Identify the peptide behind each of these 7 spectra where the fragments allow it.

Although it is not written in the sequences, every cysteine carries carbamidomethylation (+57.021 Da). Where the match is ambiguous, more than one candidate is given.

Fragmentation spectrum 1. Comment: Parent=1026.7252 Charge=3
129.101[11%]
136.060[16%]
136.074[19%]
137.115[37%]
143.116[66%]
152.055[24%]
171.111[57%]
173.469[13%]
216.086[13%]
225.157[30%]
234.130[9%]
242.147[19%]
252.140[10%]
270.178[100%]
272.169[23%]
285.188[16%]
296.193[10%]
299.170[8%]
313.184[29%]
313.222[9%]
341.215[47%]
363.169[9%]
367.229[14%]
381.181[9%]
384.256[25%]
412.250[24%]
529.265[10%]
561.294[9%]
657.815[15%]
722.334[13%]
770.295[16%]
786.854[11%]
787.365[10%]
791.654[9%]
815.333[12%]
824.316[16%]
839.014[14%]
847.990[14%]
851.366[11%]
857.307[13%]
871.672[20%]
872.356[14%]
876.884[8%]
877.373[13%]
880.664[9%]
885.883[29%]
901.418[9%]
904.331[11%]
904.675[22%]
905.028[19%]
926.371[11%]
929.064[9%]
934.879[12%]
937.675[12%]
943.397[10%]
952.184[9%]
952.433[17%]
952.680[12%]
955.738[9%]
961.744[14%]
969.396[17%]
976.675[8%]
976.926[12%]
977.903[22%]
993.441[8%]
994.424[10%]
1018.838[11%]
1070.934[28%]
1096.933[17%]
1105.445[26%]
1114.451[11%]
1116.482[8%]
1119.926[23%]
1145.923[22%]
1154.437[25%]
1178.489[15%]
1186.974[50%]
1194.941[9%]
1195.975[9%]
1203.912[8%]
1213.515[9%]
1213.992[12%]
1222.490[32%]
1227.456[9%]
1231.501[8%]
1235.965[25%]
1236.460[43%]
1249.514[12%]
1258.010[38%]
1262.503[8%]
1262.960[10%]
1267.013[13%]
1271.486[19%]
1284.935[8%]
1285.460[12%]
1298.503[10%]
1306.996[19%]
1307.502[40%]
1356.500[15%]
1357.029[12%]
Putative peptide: GLVAAYS(ph)GES(ph)DS(ph)EEEQERGGPEREEK
Confidence in the match: 0.95
Alternatives: none in contention
Chemical formula: C115H183N34O59P3; Monoisotopic mass: 3077.1577 Da; Error: -1.3 ppm
Fragment annotation: 129.101 (y1-H2O+), 136.074 (Imm-Y), 143.116 (a2+), 171.111 (b2+), 242.147 (int(VAA)), 270.178 (b3+), 313.222 (a4+), 341.215 (b4+), 384.256 (a5+), 412.250 (b5+), 529.265 (y9++), 561.294 (y4+), 657.815 (y11++), 722.334 (y12++), 786.854 (y13++), 787.365 (y13++ M+1), 851.366 (y14++), 885.883 (y15-H3PO4++), 901.418 (y8+), 926.371 (y15-NH3++), 934.879 (y15++), 943.397 (y16-H3PO4++), 1119.926 (y19-H3PO4++), 1145.923 (b21-H3PO4++), 1284.935 (y21-H3PO4++)

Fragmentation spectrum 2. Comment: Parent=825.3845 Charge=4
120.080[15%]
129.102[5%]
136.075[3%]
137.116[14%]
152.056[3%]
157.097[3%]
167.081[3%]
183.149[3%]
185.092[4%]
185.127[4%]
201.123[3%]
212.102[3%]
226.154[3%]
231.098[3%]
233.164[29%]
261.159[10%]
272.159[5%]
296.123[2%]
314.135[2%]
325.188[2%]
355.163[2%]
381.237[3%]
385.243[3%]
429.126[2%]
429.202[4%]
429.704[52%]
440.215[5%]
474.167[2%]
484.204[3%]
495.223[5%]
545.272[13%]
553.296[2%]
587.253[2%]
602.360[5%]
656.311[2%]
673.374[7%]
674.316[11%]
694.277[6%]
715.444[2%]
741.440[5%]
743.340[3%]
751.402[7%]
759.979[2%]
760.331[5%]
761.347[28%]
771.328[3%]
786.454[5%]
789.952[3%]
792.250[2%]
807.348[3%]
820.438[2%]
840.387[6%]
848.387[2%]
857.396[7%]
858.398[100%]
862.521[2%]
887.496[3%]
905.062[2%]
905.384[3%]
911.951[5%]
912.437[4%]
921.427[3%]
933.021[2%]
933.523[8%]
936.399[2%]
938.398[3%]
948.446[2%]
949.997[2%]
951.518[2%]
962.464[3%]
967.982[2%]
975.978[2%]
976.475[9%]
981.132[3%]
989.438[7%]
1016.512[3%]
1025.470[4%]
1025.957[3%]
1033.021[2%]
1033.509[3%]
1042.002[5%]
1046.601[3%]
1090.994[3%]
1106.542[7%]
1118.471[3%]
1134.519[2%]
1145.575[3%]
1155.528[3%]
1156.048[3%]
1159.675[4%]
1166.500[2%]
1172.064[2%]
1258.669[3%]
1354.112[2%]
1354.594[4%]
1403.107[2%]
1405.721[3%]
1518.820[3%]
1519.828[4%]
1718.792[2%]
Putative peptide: IFPK(+8)PNLDITEEIK(+8)EDS(ph)DEMPSECISR(+10)
Confidence in the match: 0.95
Alternatives: none in contention
Chemical formula: C118[13C]18H219N26[15N]8O53PS2; Monoisotopic mass: 3297.5032 Da; Error: +1.7 ppm
Fragment annotation: 120.080 (Imm-F), 157.097 (int(PS-CO)), 167.081 (int(PS-H2O)), 185.092 (int(PS)), 185.127 (y1+), 201.123 (int(IS)), 212.102 (int(PN)), 231.098 (int(TE)), 233.164 (a2+), 261.159 (b2+), 272.159 (y2+), 296.123 (int(PSE-H2O)), 314.135 (int(PSE)), 325.188 (int(PNL)), 381.237 (int(FPK(+8))), 385.243 (y3+), 429.704 (y7++), 440.215 (int(PNLD)), 474.167 (int(PSEC)), 495.223 (y8++), 545.272 (y4+), 553.296 (int(PNLDI)), 587.253 (int(PSECI)), 656.311 (y5-H2O+), 673.374 (int(PK(+8)PNLD)), 674.316 (y5+), 743.340 (y6-H2O+), 751.402 (b13-NH3++), 761.347 (y6+), 840.387 (y7-H2O+), 858.398 (y7+), 933.523 (b8+), 938.398 (y15-H2O++), 949.997 (b16++), 989.438 (y8+), 1033.509 (b17++), 1046.601 (b9+), 1090.994 (b18++), 1106.542 (b19-H3PO4++), 1118.471 (y9+), 1134.519 (y19-H3PO4++), 1155.528 (b19++), 1156.048 (b19++ M+1), 1172.064 (b20-H3PO4++), 1258.669 (b11-H2O+), 1354.112 (y23-H3PO4++), 1354.594 (y22++), 1403.107 (y23++), 1405.721 (b12+), 1518.820 (b13+), 1519.828 (b13+ M+1)

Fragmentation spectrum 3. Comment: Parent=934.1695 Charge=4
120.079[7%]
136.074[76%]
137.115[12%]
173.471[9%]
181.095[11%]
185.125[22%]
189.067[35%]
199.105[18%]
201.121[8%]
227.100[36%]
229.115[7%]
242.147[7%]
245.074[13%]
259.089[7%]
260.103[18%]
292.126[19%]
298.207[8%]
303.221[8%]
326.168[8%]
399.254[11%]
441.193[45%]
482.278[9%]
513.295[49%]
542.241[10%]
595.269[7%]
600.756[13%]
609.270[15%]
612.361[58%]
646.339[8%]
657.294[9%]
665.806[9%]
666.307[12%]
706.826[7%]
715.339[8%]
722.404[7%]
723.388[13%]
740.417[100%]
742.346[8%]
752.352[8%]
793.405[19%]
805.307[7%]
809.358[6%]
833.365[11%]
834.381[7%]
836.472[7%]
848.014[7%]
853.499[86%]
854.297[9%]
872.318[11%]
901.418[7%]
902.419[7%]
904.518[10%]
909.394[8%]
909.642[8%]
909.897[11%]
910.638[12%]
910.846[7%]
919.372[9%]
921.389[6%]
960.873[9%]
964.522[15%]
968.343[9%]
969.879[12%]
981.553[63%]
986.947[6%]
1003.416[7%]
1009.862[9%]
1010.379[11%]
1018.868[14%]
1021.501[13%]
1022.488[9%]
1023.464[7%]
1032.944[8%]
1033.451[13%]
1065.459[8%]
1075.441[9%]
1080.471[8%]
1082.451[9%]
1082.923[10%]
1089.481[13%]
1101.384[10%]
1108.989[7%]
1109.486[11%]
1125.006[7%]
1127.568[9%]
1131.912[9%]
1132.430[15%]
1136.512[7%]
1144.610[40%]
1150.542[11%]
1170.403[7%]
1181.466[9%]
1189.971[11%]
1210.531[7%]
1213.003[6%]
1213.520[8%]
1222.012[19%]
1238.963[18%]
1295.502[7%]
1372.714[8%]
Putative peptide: R(+10)K(+8)GS(ph)DDDGGDS(ph)PVQDIDTPEVDLYQLQVNTLR(+10)
Confidence in the match: 0.99
Alternatives: none in contention
Chemical formula: C130[13C]18H239N33[15N]10O64P2; Monoisotopic mass: 3732.6552 Da; Error: -1.7 ppm
Fragment annotation: 136.074 (Imm-Y), 181.095 (int(TP-H2O)), 185.125 (y1+), 199.105 (int(TP)), 201.121 (int(DI-CO)), 227.100 (int(PE)), 229.115 (int(DI)), 242.147 (int(QL)), 292.126 (int(YQ)), 298.207 (y2+), 303.221 (b2+), 326.168 (int(PEV)), 399.254 (y3+), 441.193 (int(PEVD)), 482.278 (y8-H2O++), 513.295 (y4+), 612.361 (y5+), 722.404 (y6-H2O+), 723.388 (y6-NH3+), 740.417 (y6+), 805.307 (b15-H3PO4++), 836.472 (y7-NH3+), 853.499 (y7+), 854.297 (b15++), 872.318 (b7+), 910.846 (b16++), 919.372 (b17-H3PO4++), 964.522 (y8-NH3+), 968.343 (b17++), 969.879 (b18-H3PO4++), 981.553 (y8+), 1003.416 (b10-H3PO4+), 1009.862 (b18-H2O++), 1010.379 (b18-H2O++ M+1), 1018.868 (b18++), 1082.923 (b20-H3PO4++), 1101.384 (b10+), 1131.912 (b20++), 1132.430 (b20++ M+1), 1144.610 (y9+), 1170.403 (b11-H3PO4+), 1181.466 (b21++), 1189.971 (b22-H3PO4++), 1238.963 (b22++), 1295.502 (b23++), 1372.714 (y11+)

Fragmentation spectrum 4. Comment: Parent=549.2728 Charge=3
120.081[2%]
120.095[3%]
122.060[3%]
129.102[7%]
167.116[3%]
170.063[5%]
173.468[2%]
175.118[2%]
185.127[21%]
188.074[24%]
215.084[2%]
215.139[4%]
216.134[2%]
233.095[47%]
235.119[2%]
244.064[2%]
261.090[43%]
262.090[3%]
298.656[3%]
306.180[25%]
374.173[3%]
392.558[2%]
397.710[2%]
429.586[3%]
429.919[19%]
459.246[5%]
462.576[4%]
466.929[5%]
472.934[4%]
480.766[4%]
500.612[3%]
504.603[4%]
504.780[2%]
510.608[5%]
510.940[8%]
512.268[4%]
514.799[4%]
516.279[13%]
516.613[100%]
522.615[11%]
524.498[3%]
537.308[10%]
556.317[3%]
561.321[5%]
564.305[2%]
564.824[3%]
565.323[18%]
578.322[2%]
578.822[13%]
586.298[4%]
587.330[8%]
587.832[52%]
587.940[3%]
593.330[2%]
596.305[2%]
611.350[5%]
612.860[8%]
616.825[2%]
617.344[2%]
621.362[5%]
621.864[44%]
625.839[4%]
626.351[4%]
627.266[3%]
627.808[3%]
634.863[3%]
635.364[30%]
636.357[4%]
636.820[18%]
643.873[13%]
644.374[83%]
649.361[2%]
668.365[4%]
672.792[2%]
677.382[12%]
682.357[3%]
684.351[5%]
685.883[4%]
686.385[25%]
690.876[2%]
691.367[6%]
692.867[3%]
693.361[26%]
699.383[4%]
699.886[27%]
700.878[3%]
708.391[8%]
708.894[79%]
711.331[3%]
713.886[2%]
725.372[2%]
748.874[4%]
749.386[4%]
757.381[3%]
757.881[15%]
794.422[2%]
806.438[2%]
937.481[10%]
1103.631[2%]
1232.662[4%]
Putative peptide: MEITIR(+10)NS(ph)PYR(+10)R(+10)
Confidence in the match: 0.99
Alternatives: none in contention
Chemical formula: C47[13C]18H111N10[15N]12O22PS; Monoisotopic mass: 1644.7950 Da; Error: +1.0 ppm
Fragment annotation: 167.116 (y1-H2O+), 185.127 (y1+), 215.139 (int(IT)), 233.095 (a2+), 261.090 (b2+), 262.090 (b2+ M+1), 306.180 (y4++), 374.173 (b3+), 397.710 (y6-H3PO4++), 462.576 (y10+++), 480.766 (y7-H3PO4++), 516.613 (prec-H3PO4+++), 537.308 (y8-H3PO4++), 586.298 (y8++), 587.832 (y9-H3PO4++), 611.350 (y4+), 627.808 (y9-H2O++), 636.820 (y9++), 644.374 (y10-H3PO4++), 682.357 (b11-H3PO4++), 684.351 (y10-H2O++), 693.361 (y10++), 708.894 (y11-H3PO4++), 748.874 (y11-H2O++), 749.386 (y11-H2O++ M+1), 757.881 (y11++), 794.422 (y6-H3PO4+), 937.481 (b8-H3PO4+)

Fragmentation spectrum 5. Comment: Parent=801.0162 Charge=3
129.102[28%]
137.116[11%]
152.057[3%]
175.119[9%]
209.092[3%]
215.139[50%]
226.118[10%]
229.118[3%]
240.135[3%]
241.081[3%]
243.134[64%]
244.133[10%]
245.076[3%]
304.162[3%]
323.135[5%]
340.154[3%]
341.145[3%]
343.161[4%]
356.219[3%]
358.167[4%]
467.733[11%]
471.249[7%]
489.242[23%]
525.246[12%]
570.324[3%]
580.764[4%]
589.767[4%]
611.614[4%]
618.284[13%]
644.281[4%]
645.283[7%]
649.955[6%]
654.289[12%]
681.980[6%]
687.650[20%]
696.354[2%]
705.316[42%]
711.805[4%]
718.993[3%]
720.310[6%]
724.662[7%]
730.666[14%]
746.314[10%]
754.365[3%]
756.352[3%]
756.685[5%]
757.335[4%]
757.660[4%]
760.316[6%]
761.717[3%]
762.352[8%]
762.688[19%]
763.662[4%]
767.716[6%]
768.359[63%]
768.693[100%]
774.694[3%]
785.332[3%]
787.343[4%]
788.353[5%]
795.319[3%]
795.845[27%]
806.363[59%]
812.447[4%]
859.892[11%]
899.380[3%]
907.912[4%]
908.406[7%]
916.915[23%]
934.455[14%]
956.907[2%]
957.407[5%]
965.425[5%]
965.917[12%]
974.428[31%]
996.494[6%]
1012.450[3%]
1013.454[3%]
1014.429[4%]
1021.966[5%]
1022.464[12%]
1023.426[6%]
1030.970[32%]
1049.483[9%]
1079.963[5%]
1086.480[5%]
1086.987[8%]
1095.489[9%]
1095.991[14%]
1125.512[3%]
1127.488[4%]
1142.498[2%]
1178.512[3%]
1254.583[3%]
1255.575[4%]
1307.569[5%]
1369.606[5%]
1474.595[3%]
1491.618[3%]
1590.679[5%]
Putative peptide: IEIDNKVS(ph)DEEDKTSEGQER
Confidence in the match: 0.99
Alternatives: none in contention
Chemical formula: C93H154N27O45P; Monoisotopic mass: 2400.0330 Da; Error: -2.6 ppm
Fragment annotation: 175.119 (y1+), 215.139 (a2+), 229.118 (int(ID)), 243.134 (b2+), 244.133 (int(DK)), 245.076 (int(DE)), 304.162 (y2+), 340.154 (int(EID-H2O)), 343.161 (int(IDN)), 356.219 (b3+), 358.167 (int(EID)), 467.733 (y8++), 471.249 (b4+), 489.242 (y4+), 525.246 (y9++), 580.764 (y10-H2O++), 589.767 (y10++), 618.284 (y5+), 645.283 (y11-H2O++), 654.289 (y11++), 696.354 (b6-NH3+), 705.316 (y6+), 711.805 (y12++), 720.310 (y18+++), 746.314 (y13-H3PO4++), 768.359 (prec-H3PO4+++), 768.693 (prec-H3PO4+++ M+1), 788.353 (y7-H2O+), 795.845 (y14-H3PO4++), 806.363 (y7+), 812.447 (b7+), 859.892 (y15-H3PO4++), 907.912 (b16-H3PO4++), 908.406 (b16-H3PO4++ M+1), 916.915 (y16-H3PO4++), 934.455 (y8+), 956.907 (b16++), 957.407 (b16++ M+1), 965.917 (y16++), 974.428 (y17-H3PO4++), 996.494 (b9-H3PO4+), 1023.426 (y17++), 1030.970 (y18-H3PO4++), 1049.483 (y9+), 1079.963 (y18++), 1095.489 (y19-H3PO4++), 1095.991 (y19-H3PO4++ M+1), 1254.583 (b11-H3PO4+), 1255.575 (b11-H3PO4+ M+1), 1307.569 (y11+), 1369.606 (b12-H3PO4+), 1491.618 (y13-H3PO4+), 1590.679 (y14-H3PO4+)

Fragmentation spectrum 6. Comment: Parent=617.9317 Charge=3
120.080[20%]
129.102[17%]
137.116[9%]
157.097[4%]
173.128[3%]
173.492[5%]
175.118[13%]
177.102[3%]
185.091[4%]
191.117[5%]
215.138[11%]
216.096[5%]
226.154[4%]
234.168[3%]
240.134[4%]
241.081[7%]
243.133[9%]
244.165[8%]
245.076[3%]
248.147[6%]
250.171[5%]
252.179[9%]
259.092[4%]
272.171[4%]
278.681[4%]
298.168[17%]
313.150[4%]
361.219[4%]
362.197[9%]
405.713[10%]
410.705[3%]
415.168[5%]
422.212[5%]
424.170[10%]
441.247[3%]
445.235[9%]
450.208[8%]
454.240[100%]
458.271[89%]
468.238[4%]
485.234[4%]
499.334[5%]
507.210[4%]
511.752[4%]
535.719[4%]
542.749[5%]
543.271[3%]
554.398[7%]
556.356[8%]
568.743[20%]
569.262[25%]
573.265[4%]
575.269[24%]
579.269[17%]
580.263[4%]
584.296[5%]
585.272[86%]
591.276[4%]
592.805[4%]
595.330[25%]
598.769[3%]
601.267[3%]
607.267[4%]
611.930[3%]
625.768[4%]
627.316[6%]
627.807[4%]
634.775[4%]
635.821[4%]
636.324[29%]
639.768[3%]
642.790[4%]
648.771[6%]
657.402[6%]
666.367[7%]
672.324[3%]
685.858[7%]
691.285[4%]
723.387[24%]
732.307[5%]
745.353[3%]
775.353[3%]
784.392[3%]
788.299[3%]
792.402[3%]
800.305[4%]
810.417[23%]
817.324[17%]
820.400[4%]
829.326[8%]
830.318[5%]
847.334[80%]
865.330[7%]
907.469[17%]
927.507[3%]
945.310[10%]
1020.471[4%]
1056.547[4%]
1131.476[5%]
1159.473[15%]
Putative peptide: S(ph)SGRSGSMDPSGAHPSVR
Confidence in the match: 0.55
Alternatives: SSGRSGS(ph)MDPSGAHPSVR - 0.15; SSGRS(ph)GSMDPSGAHPSVR - 0.15; SS(ph)GRSGSMDPSGAHPSVR - 0.10
Fragment annotation under the best match: 157.097 (int(PS-CO)), 175.118 (y1+), 185.091 (int(PS)), 216.096 (int(SGA)), 298.168 (y5++), 313.150 (int(PSGA)), 361.219 (y3+), 362.197 (y7++), 405.713 (y8++), 424.170 (b9-H3PO4++), 441.247 (y4-NH3+), 445.235 (y9-H2O++), 450.208 (int(PSGAH)), 454.240 (y9++), 458.271 (y4+), 511.752 (y10++), 585.272 (prec-H3PO4+++), 595.330 (y5+), 601.267 (b7-H3PO4+), 611.930 (prec-H2O+++), 648.771 (b14-H3PO4++), 666.367 (y6+), 723.387 (y7+), 732.307 (b8-H3PO4+), 792.402 (y8-H2O+), 810.417 (y8+), 847.334 (b9-H3PO4+), 907.469 (y9+), 945.310 (b9+), 1159.473 (b13-H3PO4+)

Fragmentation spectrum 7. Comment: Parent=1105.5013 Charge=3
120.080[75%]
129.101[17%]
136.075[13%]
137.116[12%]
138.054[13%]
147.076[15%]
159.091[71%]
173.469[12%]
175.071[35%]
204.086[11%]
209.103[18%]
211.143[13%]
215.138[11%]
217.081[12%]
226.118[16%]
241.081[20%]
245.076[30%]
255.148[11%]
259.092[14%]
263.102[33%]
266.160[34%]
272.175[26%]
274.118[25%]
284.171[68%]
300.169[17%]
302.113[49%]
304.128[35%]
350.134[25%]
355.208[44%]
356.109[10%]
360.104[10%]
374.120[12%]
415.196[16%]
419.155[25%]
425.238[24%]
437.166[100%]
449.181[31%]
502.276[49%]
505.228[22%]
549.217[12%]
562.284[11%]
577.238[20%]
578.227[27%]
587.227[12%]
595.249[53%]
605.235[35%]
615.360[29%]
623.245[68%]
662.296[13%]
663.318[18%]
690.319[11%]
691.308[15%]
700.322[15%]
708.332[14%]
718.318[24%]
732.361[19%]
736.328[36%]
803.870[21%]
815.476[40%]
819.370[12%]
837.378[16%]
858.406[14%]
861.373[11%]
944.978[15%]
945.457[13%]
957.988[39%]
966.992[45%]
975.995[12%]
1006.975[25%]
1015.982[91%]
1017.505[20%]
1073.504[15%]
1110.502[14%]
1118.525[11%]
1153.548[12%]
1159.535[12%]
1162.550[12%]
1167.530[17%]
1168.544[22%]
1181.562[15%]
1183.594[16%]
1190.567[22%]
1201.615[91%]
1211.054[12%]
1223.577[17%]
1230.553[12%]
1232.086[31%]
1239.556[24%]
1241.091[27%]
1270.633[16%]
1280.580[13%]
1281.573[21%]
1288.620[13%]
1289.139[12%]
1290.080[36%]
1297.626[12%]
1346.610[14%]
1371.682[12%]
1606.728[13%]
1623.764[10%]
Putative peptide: SSFDWLTGSSTDPLVDHTS(ph)PSSDSLLFAHK
Confidence in the match: 0.85
Alternatives: SSFDWLTGSSTDPLVDHTSPS(ph)SDSLLFAHK - 0.05
Chemical formula: C143H213N36O53P; Monoisotopic mass: 3313.4816 Da; Error: +0.1 ppm
Fragment annotation under the best match: 120.080 (Imm-F), 129.101 (y1-H2O+), 147.076 (a2+), 159.091 (Imm-W), 175.071 (b2+), 209.103 (int(AH)), 211.143 (int(PL)), 215.138 (int(LT)), 217.081 (int(TD)), 263.102 (int(FD)), 266.160 (y2-H2O+), 272.175 (int(WL-CO)), 274.118 (int(DW-CO)), 284.171 (y2+), 300.169 (int(WL)), 302.113 (int(DW)), 304.128 (b3-H2O+), 350.134 (int(SFD)), 355.208 (y3+), 415.196 (int(DWL)), 419.155 (b4-H2O+), 425.238 (int(DPLV)), 437.166 (b4+), 449.181 (int(FDW)), 502.276 (y4+), 595.249 (a5+), 605.235 (b5-H2O+), 615.360 (y5+), 623.245 (b5+), 708.332 (a6+), 718.318 (b6-H2O+), 736.328 (b6+), 803.870 (y14++), 815.476 (y7+), 819.370 (b7-H2O+), 837.378 (b7+), 861.373 (y15++), 966.992 (y18-H3PO4++), 1006.975 (y18-H2O++), 1015.982 (y18++), 1073.504 (y19++), 1167.530 (y21++), 1183.594 (y11-H2O+), 1190.567 (y23-H3PO4++), 1201.615 (y11+), 1211.054 (y22++), 1230.553 (y23-H2O++), 1239.556 (y23++), 1241.091 (y24-H3PO4++), 1270.633 (y12-H3PO4+), 1281.573 (y24-NH3++), 1290.080 (y24++), 1297.626 (y25-H3PO4++), 1346.610 (y25++), 1371.682 (y13-H3PO4+), 1606.728 (y14+), 1623.764 (y15-H3PO4+)

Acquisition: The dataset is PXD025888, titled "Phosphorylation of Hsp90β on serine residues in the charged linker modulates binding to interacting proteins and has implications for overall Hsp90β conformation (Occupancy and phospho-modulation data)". Sample source (organism): Homo sapiens. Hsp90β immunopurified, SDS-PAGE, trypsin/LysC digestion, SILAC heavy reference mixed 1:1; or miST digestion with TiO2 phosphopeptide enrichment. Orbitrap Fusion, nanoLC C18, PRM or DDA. Spectrometer: Orbitrap Fusion.